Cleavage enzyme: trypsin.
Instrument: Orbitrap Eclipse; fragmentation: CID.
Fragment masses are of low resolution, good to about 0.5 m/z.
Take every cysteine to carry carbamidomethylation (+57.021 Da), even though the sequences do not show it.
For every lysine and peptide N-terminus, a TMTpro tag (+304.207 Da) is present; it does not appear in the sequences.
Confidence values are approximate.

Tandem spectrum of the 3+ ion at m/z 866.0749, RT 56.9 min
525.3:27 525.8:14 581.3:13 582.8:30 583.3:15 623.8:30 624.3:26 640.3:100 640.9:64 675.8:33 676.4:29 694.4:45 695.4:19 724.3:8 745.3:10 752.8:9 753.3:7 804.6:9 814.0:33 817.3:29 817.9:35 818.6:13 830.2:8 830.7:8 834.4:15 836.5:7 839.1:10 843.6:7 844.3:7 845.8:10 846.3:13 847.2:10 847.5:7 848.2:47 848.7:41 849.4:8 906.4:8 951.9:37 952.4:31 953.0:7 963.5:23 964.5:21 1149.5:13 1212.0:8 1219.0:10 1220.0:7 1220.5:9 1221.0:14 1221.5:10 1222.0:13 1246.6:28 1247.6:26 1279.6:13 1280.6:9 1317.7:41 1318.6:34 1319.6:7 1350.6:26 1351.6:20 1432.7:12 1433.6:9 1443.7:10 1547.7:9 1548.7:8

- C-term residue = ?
  Arginine, written R.

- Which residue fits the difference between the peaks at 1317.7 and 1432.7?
  The interval measures 115.0 and matches aspartate (D), residue mass 115.0.

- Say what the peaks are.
  m/z 581.3: y5
m/z 694.4: y6 +I
m/z 906.4: y8 +PD
m/z 963.5: y9 +G
m/z 1149.5: y11 +GE
m/z 1246.6: y12 +P
m/z 623.8: y12++
m/z 1317.7: y13 +A
m/z 1432.7: y14 +D
m/z 1547.7: y15 +D
m/z 847.5: b5
m/z 525.3: b7++ +SD
m/z 582.8: b8++ +D
m/z 1279.6: b9 +D
m/z 640.3: b9++
m/z 1350.6: b10 +A
m/z 675.8: b10++
m/z 724.3: b11++ +P
m/z 752.8: b12++ +G
m/z 817.3: b13++ +E
m/z 846.3: b14++ +G
m/z 951.9: b16++ +PD
m/z 1212.0: b21++
m/z 676.4: y6-H2O
m/z 695.4: y6 iso1
m/z 1247.6: y12 iso1
m/z 1280.6: b9 iso1
m/z 1318.6: y13 iso1
m/z 1351.6: b10 iso1
m/z 1433.6: y14 iso1
m/z 1548.7: y15 iso1

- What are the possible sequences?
  REEAGSDDDAPGEGPDIGSYVR 0.99

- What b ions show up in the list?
  b5, b7, b8, b9, b10, b11, b12, b13, b14, b16 and b21.

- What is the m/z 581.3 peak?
  Ion y5 is the peak at m/z 581.3: the last 5 residues (GSYVR), charge 1+.